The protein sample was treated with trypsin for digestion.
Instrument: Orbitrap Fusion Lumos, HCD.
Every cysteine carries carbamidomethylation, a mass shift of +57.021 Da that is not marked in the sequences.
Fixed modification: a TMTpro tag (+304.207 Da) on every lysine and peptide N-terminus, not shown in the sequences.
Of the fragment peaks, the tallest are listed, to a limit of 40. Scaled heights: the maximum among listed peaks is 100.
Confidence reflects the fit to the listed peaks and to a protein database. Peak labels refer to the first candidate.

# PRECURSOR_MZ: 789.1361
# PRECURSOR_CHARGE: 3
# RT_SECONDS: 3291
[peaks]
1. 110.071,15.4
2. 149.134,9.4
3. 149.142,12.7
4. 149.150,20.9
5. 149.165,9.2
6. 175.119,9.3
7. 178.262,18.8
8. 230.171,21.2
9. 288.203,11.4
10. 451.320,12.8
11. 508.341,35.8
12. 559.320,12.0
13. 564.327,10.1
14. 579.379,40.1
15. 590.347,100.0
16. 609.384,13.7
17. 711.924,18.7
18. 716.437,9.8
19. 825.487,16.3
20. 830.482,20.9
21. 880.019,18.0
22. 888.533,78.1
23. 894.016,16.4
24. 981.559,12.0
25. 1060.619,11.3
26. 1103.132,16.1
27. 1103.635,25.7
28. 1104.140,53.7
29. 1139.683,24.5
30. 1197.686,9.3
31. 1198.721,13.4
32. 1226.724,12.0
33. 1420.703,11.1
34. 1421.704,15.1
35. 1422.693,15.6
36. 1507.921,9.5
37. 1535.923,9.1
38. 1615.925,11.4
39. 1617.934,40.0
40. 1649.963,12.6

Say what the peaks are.
y1 at 451.320; y2 at 508.341; y3 at 579.379; y4 at 716.437; y6 at 830.482; y9 at 1139.683; y15++ at 888.533; b3 at 590.347; b8++ at 564.327; b9 at 1226.724; b11++ at 711.924; b12 at 1535.923; b14 at 1649.963; b14++ at 825.487; b15++ at 894.016; y15-NH3++ at 880.019; a9 at 1198.721; a12 at 1507.921; Imm-H at 110.071

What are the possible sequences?
  GLDPARVNVPVIGGHAGK - 99%

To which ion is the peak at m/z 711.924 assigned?
The ion at m/z 711.924 is b11++, corresponding to the first 11 residues (GLDPARVNVPV), charge 2+.

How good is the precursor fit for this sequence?
The calculated m/z is 789.1368, so the error is -0.9 ppm.

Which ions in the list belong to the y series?
y1, y2, y3, y4, y6, y9 and y15.